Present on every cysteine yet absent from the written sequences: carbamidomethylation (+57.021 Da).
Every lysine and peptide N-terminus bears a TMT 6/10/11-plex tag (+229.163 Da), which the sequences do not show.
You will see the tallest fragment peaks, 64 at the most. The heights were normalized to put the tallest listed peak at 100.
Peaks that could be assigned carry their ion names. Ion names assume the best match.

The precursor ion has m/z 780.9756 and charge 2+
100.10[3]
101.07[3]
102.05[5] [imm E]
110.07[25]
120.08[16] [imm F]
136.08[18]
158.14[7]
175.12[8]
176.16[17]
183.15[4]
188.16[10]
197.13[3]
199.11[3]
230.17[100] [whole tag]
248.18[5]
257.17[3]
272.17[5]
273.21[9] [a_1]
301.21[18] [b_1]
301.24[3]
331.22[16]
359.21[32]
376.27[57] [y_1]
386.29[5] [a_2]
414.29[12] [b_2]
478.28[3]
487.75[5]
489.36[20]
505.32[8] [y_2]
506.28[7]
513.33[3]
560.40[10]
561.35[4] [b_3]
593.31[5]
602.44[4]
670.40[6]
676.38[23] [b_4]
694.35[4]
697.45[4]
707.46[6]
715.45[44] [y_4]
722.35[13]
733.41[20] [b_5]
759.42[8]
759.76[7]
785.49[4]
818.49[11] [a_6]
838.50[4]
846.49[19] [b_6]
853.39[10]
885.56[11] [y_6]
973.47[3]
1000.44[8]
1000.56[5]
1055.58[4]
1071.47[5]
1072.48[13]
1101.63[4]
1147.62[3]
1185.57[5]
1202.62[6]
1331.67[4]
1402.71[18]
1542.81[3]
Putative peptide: ALFDGIPLEK (99%)
Modified residues: only the fixed ones | Calculated mass: 1559.9329 Da | Precursor error: +2.4 ppm | Backbone bonds with an ion: 8 of 9 | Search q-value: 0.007 | From protein: methylmalonyl-CoA mutase (NEMVEDRAFT_v1g238314, A7RHJ6)

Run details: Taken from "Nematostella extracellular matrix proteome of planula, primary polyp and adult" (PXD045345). Sample origin: Nematostella vectensis. The sample: material: decellularized mesoglea (extracellular matrix). The sample was digested using trypsin. The instrument in this experiment was Q Exactive.